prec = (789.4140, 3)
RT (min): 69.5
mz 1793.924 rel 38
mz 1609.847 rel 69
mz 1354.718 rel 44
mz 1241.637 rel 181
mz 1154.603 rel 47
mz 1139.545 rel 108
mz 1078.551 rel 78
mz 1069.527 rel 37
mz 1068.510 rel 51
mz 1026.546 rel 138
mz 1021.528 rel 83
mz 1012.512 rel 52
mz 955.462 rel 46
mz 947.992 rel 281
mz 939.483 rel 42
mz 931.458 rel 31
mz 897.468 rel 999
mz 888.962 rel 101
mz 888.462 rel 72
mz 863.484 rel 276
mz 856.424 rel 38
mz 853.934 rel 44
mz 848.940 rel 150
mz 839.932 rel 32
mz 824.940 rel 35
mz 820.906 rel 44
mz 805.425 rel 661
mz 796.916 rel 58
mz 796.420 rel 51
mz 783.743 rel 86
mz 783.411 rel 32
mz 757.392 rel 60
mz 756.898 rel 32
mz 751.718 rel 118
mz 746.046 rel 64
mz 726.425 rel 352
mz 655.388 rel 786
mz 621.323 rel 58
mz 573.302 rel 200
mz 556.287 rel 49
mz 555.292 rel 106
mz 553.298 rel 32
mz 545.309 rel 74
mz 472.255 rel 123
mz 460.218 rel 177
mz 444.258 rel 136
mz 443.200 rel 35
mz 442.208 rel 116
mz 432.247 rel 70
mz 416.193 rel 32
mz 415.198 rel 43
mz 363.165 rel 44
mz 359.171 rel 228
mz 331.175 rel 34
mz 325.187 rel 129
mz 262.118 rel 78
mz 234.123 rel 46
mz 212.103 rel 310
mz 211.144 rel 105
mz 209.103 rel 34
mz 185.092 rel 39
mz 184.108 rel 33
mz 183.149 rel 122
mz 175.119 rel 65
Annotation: 175.119: y1, 655.388: y7, 726.425: y8, 863.484: y9, 432.247: y9^2, 1026.546: y10, 1154.603: y11, 1241.637: y12, 621.323: y12^2, 1354.718: y13, 756.898: y15^2, 1609.847: y16, 805.425: y16^2, 848.940: y17^2, 1793.924: y18, 897.468: y18^2, 947.992: y19^2, 1021.528: y20^2, 1078.551: y21^2, 751.718: y22^3, 211.144: b2, 325.187: b3, 472.255: b4, 573.302: b5, 757.392: b7, 1012.512: b10, 820.906: b15^2, 856.424: b16^2, 796.420: y16-18^2, 796.916: y16-17^2, 839.932: y17-18^2, 888.462: y18-18^2, 888.962: y18-17^2, 939.483: y19-17^2, 555.292: b5-18, 183.149: a2, 444.258: a4, 545.309: a5, 783.411: precursor-18^3, 783.743: precursor-17^3, 184.108: int PN-28, 185.092: int PS, 209.103: int HA, 212.103: int PN, 234.123: int NF-28, 262.118: int NF, 359.171: int PNF, 363.165: int NFT, 460.218: int PNFT, 553.298: int PSPGTI
Match: LPNFTPSPGTISQYHAPGGLGVR (99%)
Mods: none
Molecular formula: C107H164N30O31
Calculated mass: 2365.2179 Da
Source protein: Biotin carboxylase (Pden_1271, A1B1I2)
Protein positions: 343-365
Protein's organism: Paracoccus denitrificans
Neutral mass: 2365.220 Da
Order not fixed by the main ion series: G9-T10, P17-V22

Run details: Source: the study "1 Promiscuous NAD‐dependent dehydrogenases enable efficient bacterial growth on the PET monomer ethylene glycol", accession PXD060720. The sample was taken from Paracoccus denitrificans SD1. Conditions of this sample: material: cells. Digestion of the proteins employed trypsin. MS/MS on Orbitrap Exploris 480, fragmentation by HCD.